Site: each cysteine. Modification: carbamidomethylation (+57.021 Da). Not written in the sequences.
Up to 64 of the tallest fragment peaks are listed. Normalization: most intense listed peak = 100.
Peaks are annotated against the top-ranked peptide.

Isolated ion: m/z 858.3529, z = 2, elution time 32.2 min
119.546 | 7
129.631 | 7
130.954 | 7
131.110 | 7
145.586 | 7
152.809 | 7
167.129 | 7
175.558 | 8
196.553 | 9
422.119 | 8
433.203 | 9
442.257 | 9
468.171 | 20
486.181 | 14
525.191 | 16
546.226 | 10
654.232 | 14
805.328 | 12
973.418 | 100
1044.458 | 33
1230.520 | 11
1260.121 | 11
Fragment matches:
* 433.20 = y3
* 805.33 = y7
* 973.42 = y9
* 1044.46 = y10
* 1230.52 = y12
* 486.18 = b5
* 468.17 = b5-18
* 525.19 = b6-18
* 654.23 = b7-18
Suggested sequence: [-17.0265]-QESGTGEAPAAGEDEER
ID confidence: highly likely, 90%
Precursor error: -0.3 ppm
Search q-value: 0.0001
Protein match: Density-regulated protein (DENR, A0A671UNI0)
Position in protein: 72-88
Residues whose order the peaks leave open: Q1-T5, G6-E7, P9-A10, A11-D14, E15-R17

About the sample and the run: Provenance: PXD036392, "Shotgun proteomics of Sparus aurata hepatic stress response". In terms of species, the sample is from Sparus aurata. The sample: material: liver; trial: overcrowding; time: 54 days. Proteins were cut into peptides with trypsin. MS used: Q Exactive.